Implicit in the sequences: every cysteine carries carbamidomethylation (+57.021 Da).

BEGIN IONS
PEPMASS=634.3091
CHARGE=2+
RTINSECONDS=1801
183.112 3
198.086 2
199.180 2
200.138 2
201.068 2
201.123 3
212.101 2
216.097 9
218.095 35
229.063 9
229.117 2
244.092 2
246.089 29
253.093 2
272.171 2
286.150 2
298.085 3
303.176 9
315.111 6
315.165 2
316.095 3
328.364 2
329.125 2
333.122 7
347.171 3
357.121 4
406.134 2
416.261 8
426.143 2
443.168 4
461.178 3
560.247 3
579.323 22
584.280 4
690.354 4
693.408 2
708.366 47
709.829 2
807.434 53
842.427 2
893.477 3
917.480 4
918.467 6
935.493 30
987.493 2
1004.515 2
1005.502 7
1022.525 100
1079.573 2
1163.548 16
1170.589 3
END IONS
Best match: NMSQVEYIQR [almost certain]
Modified residues: none | Molecular formula: C53H86N16O18S | Error: +0.8 ppm | Explained intensity: 85% | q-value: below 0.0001 | Measured neutral mass: 1266.604 Da
Explained peaks:
y8: 1022.525
y6: 807.434
y5: 708.366
a2: 218.095
y7: 935.493
b2: 246.089
y4: 579.323
int SQ: 216.097
b2-NH3: 229.063
y2: 303.176
y3: 416.261
b3: 333.122
y8-NH3: 1005.502
b3-H2O: 315.111
y7-NH3: 918.467
y7-H2O: 917.480
b4-H2O: 443.168
y5-H2O: 690.354
int VE-CO: 201.123
b3-NH3: 316.095
b4: 461.178
b5: 560.247
y8-H2O: 1004.515
y2-NH3: 286.150
int SQV: 315.165
int VE: 229.117
int SQ-H2O: 198.086

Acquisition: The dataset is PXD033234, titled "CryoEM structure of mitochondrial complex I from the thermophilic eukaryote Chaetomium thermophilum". Sample from Thermochaetoides thermophila. Sample details: material: purified mitochondrial complex I. Proteins were digested with trypsin. Precursors were fragmented using HCD; instrument: Orbitrap Fusion Lumos.